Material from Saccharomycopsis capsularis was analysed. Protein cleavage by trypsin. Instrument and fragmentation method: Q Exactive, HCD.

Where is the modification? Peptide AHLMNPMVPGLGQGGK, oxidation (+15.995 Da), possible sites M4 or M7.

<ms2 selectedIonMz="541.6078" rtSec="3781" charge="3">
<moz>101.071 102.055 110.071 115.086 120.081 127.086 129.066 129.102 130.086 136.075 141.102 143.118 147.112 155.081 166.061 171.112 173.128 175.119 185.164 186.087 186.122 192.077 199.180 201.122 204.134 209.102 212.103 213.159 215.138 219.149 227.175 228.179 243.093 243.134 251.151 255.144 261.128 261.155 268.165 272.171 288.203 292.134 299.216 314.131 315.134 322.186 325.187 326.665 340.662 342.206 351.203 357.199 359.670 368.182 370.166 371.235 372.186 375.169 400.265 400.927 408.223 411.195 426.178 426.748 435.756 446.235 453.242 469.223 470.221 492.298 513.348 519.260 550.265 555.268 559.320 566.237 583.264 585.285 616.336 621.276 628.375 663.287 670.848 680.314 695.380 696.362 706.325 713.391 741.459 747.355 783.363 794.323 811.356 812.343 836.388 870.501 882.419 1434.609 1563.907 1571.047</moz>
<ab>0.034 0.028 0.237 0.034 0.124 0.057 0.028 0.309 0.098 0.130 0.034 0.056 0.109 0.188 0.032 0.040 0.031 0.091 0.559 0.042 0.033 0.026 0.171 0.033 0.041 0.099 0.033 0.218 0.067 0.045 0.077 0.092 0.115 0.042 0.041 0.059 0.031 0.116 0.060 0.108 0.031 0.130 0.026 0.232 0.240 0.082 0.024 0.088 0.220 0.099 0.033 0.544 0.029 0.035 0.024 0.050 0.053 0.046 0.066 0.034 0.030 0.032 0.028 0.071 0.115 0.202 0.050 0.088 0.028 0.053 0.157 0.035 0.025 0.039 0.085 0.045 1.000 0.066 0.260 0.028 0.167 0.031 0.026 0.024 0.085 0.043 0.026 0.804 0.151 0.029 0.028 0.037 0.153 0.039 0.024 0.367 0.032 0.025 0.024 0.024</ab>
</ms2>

The site is M4, that is, AHLM[Oxidation]NPMVPGLGQGGK. M4 fits b5^2+ at 292.134, b6^2+ at 340.662 and b5 at 583.264; the alternative, M7, fails to.

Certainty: 99%
Labelled peaks:
101.071  imm(Q)
110.071  imm(H)
127.086  int(PG-CO)
129.102  y1-H2O
130.086  y1-NH3
143.118  int(GL-CO)
147.112  y1
155.081  int(PG)
171.112  int(GL)
186.087  int(GQ)
186.122  y2-H2O
204.134  y2
209.102  b2
212.103  int(NP)
251.151  int(HL)
261.128  int(LM[Oxidation])
261.155  y3
268.165  int(PGL)
292.134  b5^2+
322.186  b3
325.187  int(PGLG)
340.662  b6^2+
357.199  y8^2+
372.186  y4-NH3
375.169  int(LM[Oxidation]N)
446.235  y5
453.242  int(PGLGQ)
469.223  b4
555.268  a5
559.320  y6
566.237  b5-NH3
583.264  b5
616.336  y7
663.287  b6-NH3
680.314  b6
696.362  y8-NH3
713.391  y8
747.355  b7-CH4SO
783.363  a7
794.323  b7-NH3
811.356  b7